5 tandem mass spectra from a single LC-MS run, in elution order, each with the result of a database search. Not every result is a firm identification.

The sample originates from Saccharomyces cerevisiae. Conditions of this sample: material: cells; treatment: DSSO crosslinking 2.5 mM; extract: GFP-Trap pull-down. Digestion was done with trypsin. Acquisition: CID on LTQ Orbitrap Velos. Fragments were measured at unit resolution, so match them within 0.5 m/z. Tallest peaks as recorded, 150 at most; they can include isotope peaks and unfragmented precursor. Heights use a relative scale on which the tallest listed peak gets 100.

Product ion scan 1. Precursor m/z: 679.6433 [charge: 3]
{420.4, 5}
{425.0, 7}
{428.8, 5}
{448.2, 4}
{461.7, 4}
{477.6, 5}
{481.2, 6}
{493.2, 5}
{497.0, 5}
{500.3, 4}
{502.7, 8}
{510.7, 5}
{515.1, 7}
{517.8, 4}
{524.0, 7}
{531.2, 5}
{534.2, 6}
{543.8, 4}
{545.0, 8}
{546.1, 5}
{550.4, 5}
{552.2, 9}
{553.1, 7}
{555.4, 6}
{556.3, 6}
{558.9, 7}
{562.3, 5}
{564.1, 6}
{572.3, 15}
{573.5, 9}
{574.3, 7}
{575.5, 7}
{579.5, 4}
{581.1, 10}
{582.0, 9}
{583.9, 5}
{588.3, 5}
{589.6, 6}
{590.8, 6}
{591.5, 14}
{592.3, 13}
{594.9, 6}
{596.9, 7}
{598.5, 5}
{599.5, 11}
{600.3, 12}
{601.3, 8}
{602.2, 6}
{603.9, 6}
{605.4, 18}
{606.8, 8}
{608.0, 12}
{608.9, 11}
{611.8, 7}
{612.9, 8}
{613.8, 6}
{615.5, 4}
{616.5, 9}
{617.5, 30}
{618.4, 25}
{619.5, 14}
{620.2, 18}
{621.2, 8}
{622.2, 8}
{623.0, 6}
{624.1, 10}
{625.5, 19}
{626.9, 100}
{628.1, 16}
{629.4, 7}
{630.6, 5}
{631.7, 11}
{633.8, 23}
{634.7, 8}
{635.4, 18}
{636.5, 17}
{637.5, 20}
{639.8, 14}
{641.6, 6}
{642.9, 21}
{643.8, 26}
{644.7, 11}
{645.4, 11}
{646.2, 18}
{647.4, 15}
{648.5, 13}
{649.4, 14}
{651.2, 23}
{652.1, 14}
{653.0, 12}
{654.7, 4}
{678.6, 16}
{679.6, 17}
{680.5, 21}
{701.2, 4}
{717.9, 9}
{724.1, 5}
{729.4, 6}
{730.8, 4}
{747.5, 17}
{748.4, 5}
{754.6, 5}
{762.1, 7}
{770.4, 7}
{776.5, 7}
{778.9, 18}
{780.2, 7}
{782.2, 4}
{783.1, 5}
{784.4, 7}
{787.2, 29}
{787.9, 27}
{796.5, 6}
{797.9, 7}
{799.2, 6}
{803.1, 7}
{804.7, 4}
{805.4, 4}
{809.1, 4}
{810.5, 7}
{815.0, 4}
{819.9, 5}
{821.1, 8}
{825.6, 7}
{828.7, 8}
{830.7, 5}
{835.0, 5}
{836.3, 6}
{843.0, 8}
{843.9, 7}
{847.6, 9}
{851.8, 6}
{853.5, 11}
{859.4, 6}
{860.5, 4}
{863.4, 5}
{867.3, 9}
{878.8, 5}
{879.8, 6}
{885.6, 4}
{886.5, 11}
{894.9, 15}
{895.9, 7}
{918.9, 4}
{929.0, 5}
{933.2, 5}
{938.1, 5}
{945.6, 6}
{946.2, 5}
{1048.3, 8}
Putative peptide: FTSKPQDENNEEGNN[Deamidated]GKK
ID confidence: 85%
Other candidates: FTSKPQDENNEEGN[Deamidated]NGKK (prob. 5%)
The fragments leave the site open.
Assignments (top candidate): y7 747.5, y11^2 617.5, y16^2 894.9, b15^2 853.5, y6-18 600.3, y7 13C 748.4

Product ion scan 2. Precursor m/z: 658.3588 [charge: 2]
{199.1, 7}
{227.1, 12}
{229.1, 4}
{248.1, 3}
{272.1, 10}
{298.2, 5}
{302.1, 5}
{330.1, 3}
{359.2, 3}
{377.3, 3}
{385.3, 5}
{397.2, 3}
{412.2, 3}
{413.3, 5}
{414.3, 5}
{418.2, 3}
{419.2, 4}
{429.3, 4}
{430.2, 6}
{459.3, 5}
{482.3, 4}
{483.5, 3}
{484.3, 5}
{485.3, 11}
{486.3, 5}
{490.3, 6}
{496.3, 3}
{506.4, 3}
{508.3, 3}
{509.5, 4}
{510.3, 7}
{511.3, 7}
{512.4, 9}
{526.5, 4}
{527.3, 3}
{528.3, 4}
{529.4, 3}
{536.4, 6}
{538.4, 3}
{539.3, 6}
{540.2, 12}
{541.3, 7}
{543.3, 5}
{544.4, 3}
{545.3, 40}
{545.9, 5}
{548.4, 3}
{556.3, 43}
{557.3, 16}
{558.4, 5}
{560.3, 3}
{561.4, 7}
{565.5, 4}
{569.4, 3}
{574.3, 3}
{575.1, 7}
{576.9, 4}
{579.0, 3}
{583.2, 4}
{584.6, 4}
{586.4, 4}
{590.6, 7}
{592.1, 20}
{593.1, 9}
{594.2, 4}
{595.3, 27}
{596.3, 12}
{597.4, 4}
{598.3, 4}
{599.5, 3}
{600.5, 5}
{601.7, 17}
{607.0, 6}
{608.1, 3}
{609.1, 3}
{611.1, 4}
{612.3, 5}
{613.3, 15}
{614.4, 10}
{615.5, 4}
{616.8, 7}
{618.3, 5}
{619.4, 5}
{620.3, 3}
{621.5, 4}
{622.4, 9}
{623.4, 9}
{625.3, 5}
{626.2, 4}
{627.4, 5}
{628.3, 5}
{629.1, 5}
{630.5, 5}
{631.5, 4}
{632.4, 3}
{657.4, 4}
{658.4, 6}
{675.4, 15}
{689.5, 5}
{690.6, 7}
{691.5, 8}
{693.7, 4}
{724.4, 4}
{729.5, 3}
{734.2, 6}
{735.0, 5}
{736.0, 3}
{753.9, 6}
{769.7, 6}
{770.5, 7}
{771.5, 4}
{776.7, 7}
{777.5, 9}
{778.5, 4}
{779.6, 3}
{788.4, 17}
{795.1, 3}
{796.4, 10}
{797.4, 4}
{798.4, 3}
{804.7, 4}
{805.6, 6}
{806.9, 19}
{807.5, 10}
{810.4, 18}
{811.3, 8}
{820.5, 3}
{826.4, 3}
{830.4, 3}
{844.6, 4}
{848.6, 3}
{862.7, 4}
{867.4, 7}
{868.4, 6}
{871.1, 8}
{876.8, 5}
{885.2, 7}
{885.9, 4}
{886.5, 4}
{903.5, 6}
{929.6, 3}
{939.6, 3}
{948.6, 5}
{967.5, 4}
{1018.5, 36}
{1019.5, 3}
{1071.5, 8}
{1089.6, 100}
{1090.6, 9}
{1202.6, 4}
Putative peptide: ILAN[Deamidated]DINALETK
ID confidence: 99%
Assignments: y2 248.1, y3 377.3, y4 490.3, y5 561.4, y6 675.4, y7 788.4, y8 903.5, y9 1018.5, y10 1089.6, y10^2 545.3, y11 1202.6, y11^2 601.7, b2 227.1, b3 298.2, b4 413.3, b5 528.3, b8 826.4, b9 939.6, y3-18 359.2, y5-18 543.3, y10-18 1071.5, b5-18 510.3, b6-18 623.4, a4 385.3, y9 13C 1019.5, y10 13C 1090.6

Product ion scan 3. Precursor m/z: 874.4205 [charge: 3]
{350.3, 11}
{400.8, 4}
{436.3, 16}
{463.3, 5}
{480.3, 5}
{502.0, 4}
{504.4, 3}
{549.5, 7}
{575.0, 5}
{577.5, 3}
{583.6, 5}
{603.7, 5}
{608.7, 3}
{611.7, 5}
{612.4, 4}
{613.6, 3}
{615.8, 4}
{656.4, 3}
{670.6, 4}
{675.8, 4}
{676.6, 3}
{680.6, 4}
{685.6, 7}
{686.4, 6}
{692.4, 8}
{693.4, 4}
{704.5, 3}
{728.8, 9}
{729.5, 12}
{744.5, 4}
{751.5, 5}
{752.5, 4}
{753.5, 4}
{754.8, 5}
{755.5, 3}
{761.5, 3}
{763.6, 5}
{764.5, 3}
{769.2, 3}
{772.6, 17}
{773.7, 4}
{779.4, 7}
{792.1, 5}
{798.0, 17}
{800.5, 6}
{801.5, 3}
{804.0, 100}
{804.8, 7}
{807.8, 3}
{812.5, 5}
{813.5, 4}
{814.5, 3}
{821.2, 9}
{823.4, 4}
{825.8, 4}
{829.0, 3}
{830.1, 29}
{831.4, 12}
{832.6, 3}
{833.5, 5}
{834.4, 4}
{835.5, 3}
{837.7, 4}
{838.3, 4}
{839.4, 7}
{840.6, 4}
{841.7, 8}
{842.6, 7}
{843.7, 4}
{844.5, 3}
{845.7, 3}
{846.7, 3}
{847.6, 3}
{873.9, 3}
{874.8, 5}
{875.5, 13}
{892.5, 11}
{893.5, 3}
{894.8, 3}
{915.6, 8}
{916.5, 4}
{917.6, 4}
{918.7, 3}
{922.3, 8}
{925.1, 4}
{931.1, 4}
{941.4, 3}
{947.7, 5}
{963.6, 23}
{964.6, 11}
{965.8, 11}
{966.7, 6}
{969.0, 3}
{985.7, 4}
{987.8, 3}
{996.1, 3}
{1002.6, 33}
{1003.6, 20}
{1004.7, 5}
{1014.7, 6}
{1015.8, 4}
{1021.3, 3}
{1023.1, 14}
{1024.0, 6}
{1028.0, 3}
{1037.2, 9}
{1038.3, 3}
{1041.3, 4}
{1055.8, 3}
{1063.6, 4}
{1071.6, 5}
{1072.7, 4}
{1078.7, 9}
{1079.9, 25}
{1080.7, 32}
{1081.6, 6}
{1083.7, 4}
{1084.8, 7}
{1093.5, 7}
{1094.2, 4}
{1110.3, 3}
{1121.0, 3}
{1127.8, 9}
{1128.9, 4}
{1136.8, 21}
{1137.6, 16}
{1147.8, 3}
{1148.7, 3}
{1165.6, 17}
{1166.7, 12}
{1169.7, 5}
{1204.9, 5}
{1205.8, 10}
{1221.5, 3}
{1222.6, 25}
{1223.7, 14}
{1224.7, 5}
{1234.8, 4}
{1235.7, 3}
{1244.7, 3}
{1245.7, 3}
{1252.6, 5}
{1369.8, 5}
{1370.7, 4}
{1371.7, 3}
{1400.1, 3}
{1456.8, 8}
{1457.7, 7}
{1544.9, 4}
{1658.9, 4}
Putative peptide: VIHINDSLAN[Deamidated]SSFGYSDNHISTTK
ID confidence: 95%
Assignments: y4 436.3, y7 800.5, y8 915.6, y9 1002.6, y11 1222.6, y12 1369.8, y14^2 772.6, y15^2 830.1, y19^2 1023.1, y20^2 1079.9, y21^2 1136.8, y22^3 804.0, y23^3 841.7, b3 350.3, b4 463.3, b6 692.4, b7 779.4, b8 892.5, b9 963.6, b10 1078.7, b12 1252.6, b19^2 1037.2, y21-18^2 1127.8, b7-18 761.5, y13^2 or b14^2 728.8, y10 or b11 1165.6, b6 13C 693.4, y7 13C 801.5, b8 13C 893.5, y8 13C 916.5, b9 13C 964.6, y9 13C 1003.6, y11 13C 1223.7, y12 13C 1370.7

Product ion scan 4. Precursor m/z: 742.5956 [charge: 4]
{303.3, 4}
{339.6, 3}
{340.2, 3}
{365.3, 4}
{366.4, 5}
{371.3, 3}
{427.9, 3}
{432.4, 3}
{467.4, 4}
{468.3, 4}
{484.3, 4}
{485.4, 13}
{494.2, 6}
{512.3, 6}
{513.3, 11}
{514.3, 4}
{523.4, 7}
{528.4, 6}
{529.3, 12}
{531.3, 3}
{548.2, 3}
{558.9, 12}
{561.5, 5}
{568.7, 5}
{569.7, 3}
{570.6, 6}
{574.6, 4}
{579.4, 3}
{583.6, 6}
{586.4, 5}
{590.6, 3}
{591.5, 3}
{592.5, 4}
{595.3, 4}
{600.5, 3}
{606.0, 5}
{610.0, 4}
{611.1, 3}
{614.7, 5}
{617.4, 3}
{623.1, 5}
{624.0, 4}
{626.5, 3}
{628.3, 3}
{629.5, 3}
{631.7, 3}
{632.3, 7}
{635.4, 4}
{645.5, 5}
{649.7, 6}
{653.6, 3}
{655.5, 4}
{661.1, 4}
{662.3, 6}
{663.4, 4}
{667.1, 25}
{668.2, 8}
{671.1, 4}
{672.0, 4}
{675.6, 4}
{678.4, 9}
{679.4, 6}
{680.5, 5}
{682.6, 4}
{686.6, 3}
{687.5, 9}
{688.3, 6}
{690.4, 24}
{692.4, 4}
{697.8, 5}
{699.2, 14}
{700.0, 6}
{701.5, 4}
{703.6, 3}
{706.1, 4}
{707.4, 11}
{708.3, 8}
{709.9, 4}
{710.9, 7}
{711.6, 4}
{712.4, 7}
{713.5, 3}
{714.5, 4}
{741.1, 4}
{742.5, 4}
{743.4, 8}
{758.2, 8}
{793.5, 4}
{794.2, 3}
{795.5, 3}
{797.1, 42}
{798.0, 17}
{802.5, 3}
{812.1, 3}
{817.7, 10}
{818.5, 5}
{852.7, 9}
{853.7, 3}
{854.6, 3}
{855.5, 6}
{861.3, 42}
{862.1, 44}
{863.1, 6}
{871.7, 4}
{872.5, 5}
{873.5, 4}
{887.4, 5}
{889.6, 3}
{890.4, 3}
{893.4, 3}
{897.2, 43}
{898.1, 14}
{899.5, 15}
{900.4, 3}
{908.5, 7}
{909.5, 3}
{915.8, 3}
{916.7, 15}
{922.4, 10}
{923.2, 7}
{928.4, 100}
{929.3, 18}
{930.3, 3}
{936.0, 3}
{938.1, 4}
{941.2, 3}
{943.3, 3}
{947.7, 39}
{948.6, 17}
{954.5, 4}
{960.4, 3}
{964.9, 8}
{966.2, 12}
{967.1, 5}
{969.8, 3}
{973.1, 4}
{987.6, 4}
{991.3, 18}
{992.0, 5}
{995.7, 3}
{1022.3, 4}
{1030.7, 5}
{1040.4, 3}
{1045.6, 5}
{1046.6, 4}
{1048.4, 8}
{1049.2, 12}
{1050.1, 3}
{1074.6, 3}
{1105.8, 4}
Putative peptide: ANSDKELNN[Deamidated]STAEIFSEAHDDFVEKR
ID confidence: 60%
Other candidates: ANSDKELN[Deamidated]NSTAEIFSEAHDDFVEKR (prob. 30%)
The fragments leave the site open.
Assignments (top candidate): y2 303.3, y4 531.3, y5 678.4, y6 793.5, y9^2 558.9, y11^2 667.1, y13^2 797.1, y14^2 861.3, y15^2 897.2, y16^2 947.7, y17^2 991.3, y24^3 928.4, y25^3 966.2, b7 758.2, b8 872.5, b10 1074.6, b16^2 862.1, b19^3 687.5, y4-18 513.3

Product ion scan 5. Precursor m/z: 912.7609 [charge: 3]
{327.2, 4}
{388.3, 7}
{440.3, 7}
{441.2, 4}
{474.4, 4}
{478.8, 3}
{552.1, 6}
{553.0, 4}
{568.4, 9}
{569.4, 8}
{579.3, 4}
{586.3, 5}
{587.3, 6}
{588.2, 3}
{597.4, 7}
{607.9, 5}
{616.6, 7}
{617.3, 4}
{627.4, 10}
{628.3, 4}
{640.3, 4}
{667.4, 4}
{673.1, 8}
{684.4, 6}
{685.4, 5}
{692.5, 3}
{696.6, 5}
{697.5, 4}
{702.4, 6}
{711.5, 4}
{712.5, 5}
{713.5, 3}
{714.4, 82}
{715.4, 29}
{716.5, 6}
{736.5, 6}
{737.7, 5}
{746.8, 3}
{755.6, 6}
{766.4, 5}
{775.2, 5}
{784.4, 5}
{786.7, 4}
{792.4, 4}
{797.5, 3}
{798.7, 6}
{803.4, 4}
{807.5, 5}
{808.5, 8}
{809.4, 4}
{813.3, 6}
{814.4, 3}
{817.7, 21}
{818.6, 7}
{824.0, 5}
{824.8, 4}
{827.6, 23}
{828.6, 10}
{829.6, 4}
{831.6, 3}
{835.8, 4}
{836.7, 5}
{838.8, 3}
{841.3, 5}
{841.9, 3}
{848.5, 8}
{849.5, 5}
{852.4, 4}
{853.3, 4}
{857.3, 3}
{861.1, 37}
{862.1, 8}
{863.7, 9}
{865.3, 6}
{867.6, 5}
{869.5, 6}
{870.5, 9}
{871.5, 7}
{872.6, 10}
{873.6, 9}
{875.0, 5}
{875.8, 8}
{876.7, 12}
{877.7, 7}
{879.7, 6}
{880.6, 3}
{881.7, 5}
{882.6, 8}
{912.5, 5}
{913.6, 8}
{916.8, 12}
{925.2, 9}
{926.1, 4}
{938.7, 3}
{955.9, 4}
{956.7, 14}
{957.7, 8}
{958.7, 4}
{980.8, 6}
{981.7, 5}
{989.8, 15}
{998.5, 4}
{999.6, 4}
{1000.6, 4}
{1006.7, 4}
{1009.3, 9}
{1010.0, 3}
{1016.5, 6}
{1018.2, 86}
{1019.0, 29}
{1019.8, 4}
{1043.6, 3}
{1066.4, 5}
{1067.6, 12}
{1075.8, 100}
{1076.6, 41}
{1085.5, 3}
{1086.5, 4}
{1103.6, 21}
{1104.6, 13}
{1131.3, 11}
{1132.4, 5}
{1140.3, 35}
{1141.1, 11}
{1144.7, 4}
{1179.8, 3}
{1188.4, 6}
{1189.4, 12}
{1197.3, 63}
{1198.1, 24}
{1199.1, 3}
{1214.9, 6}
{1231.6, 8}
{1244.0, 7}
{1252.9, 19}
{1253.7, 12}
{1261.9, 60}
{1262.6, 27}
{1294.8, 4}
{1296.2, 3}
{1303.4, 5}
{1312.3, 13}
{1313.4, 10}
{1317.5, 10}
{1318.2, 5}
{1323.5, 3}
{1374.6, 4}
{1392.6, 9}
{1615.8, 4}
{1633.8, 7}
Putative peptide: LTENEN[Deamidated]GEQSC[Carbamidomethyl]ELQFEIPNDIKK
ID confidence: 95%
Assignments: y6 714.4, y7 827.6, y8 956.7, y14^2 861.1, y15^2 925.2, y16^2 989.8, y17^2 1018.2, y18^2 1075.8, y19^2 1140.3, y20^2 1197.3, y21^2 1261.9, y22^2 1312.3, b5 587.3, b6 702.4, b9 1016.5, b10 1103.6, b12 1392.6, y19-18^2 1131.3, y21-18^2 1252.9, b8-18 870.5, b9-18 998.5, b10-18 1085.5, y13^2 or b14^2 817.7, b21^2 or y10 1231.6, y6 13C 715.4, y7 13C 828.6, y8 13C 957.7, b10 13C 1104.6